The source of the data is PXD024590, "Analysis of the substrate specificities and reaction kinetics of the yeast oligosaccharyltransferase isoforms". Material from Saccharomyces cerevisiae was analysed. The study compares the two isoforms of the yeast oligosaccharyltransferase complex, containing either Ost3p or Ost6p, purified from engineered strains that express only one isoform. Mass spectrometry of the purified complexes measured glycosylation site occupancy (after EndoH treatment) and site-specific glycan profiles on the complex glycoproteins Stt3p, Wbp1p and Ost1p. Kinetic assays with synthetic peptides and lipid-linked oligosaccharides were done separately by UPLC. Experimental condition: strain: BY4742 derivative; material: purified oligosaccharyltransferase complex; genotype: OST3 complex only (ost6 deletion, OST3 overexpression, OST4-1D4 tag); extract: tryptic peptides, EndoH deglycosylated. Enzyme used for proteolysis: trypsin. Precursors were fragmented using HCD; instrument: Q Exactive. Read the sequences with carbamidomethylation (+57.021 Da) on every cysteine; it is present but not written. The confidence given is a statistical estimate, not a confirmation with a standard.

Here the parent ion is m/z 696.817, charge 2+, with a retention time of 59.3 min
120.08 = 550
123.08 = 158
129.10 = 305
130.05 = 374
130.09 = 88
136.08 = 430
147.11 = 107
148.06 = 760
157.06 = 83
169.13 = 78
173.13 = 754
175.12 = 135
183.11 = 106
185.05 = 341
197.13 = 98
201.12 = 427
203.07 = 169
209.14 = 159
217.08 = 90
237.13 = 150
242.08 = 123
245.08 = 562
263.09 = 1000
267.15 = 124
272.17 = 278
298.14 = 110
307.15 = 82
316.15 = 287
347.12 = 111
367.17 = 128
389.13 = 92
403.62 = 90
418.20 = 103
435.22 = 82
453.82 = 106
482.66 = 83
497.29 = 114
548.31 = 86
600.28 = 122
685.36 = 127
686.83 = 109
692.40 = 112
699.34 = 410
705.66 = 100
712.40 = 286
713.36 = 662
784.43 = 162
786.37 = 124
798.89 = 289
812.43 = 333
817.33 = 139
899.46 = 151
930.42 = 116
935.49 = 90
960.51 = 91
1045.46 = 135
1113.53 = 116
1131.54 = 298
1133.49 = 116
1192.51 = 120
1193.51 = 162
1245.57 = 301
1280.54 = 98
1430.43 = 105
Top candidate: LSDFLHVSSGSDE (99%)
Formula: C59H89N15O24
Calculated mass: 1391.6205 Da
Intensity explained: 60%
Bonds covered: 8 of 12
Source protein: Dolichyl-diphosphooligosaccharide--protein glycosyltransferase subunit 1 (OST1, P41543)
Specificity: one end was not made by the enzyme
Order not shown by the fragments: L1-S2, F4-L5, S9-S11
Labelled peaks:
148.06: y(1)
263.09: y(2)
817.33: y(8)
1192.51: y(11)
201.12: b(2)
316.15: b(3)
713.36: b(6)
812.43: b(7)
899.46: b(8)
1245.57: b(12)
130.05: y(1)-H2O
245.08: y(2)-H2O
389.13: y(4)-H2O
183.11: b(2)-H2O
298.14: b(3)-H2O
173.13: a(2)
685.36: a(6)
784.43: a(7)
185.05: int SD-H2O
203.07: int SD
209.14: int HV-CO
237.13: int HV
347.12: int SGSD
497.29: int FLHV
120.08: immonium F
1193.51: y(11) M+1